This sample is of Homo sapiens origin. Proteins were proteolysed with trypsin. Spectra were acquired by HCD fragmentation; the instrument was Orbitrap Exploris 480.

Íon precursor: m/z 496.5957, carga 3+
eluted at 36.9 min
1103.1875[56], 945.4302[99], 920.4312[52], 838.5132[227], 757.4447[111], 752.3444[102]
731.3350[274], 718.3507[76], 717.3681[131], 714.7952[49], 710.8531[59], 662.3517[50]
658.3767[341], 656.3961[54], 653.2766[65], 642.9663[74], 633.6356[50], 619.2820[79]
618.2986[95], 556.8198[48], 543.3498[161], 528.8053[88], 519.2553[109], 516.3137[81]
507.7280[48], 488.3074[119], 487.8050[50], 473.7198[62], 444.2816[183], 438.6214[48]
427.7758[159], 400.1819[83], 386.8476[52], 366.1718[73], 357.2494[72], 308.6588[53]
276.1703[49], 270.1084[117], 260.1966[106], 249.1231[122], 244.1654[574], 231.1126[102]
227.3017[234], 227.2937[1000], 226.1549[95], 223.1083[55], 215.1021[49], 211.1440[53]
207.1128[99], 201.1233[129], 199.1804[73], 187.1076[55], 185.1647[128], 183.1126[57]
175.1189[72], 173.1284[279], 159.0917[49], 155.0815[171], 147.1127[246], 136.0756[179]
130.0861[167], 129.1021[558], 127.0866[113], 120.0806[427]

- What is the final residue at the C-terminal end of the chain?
  K = lysine.

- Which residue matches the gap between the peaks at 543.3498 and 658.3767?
  Between the peaks lies a gap of 115.0269, matching aspartate (D), for which the residue mass is 115.0269.

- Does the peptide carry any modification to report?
  No modifications to list.

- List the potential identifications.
  - FKGEGPDVDVSLPK (confidence 0.99)

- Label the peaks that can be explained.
  244.1654 [y2] | 129.1021 [y1-H2O] | 120.0806 [F immonium] | 658.3767 [y6] | 731.3350 [b7] | 147.1127 [y1] | 444.2816 [y4] | 130.0861 [y1-NH3] | 543.3498 [y5] | 270.1084 [int. GPD] | 757.4447 [y7] | 519.2553 [b5] | 945.4302 [b9] | 226.1549 [y2-H2O] | 366.1718 [b7++] | 357.2494 [y3] | 223.1083 [b4-NH3++] | 308.6588 [b6++] | 276.1703 [b2]

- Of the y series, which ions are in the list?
  y1, y2, y3, y4, y5, y6 and y7.

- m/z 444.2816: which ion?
  m/z: 444.2816 | Ion: y4 | Description: the last 4 residues (SLPK), charge 1+

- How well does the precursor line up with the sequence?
  Referenced to the computed m/z of 496.5962, the error is -1.0 ppm.